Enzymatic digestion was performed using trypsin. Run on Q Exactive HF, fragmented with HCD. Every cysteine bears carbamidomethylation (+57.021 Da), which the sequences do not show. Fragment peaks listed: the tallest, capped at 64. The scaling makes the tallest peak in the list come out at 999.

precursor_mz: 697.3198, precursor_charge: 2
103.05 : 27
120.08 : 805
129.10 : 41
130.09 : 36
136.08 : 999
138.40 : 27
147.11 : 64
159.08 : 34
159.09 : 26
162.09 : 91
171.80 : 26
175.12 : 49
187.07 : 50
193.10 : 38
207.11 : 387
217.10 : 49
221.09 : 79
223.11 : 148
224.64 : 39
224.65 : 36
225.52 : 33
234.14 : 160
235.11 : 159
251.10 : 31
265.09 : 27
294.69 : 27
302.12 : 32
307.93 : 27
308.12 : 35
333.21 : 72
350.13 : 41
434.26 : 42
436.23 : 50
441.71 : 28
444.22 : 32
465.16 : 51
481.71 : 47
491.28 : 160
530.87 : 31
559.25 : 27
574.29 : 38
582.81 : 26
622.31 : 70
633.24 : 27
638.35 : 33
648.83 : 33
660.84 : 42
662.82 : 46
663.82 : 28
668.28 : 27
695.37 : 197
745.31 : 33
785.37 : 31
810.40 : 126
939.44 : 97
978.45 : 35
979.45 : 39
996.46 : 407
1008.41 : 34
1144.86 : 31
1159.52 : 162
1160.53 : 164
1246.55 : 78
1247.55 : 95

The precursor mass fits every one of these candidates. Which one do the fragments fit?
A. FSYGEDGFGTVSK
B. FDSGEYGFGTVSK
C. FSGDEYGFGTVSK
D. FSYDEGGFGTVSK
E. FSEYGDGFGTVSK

Candidate A. A count of matched b and y ions gives 13 for A, 9 for B, 10 for C, 11 for D and 11 for E.

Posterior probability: 0.99
Peaks accounted for:
ion	m/z
imm(F)	120.08
y1-18	129.10
y1-17	130.09
imm(Y)	136.08
y1	147.11
internal GT	159.08
internal GE	187.07
internal YG-28	193.10
a2	207.11
b2-18	217.10
internal YG	221.09
internal SY-28	223.11
y2	234.14
b2	235.11
internal SY	251.10
internal SYG	308.12
y3	333.21
internal YGE	350.13
y4	434.26
internal YGED	465.16
y5	491.28
y6	638.35
y7	695.37
y8	810.40
y9	939.44
y10-18	978.45
y10-18 isotope	979.45
y10	996.46
y11	1159.52
y11 isotope	1160.53
y12	1246.55
y12 isotope	1247.55